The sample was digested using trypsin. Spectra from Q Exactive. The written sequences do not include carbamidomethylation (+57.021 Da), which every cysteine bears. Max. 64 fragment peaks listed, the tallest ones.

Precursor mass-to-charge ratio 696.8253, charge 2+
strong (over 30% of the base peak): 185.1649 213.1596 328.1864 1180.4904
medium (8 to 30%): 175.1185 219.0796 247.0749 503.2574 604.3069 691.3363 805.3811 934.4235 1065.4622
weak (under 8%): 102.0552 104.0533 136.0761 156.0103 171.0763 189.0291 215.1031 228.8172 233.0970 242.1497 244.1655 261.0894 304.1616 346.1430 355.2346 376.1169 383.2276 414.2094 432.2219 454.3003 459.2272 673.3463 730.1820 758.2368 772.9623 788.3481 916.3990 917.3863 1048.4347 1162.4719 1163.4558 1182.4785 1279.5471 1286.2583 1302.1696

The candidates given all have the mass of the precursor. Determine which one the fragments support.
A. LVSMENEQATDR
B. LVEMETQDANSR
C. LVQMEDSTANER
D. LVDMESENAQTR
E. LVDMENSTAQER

It's E: LVDMENSTAQER.

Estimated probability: 0.99
Identified fragments: immonium E at 102.0552, immonium M at 104.0533, y(1) at 175.1185, a(2) at 185.1649, b(2) at 213.1596, int(VD) at 215.1031, int(DM-CO) at 219.0796, int(ME-CO) at 233.0970, int(DM) at 247.0749, int(ME) at 261.0894, y(2) at 304.1616, b(3) at 328.1864, int(VDM) at 346.1430, int(DME) at 376.1169, y(3)-H2O at 414.2094, y(3) at 432.2219, b(4) at 459.2272, y(4) at 503.2574, y(5) at 604.3069, y(6) at 691.3363, y(7)-NH3 at 788.3481, y(7) at 805.3811, y(8) at 934.4235, y(9)-NH3 at 1048.4347, y(9) at 1065.4622, y(10)-H2O at 1162.4719, y(10)-NH3 at 1163.4558, y(10) at 1180.4904, y(11) at 1279.5471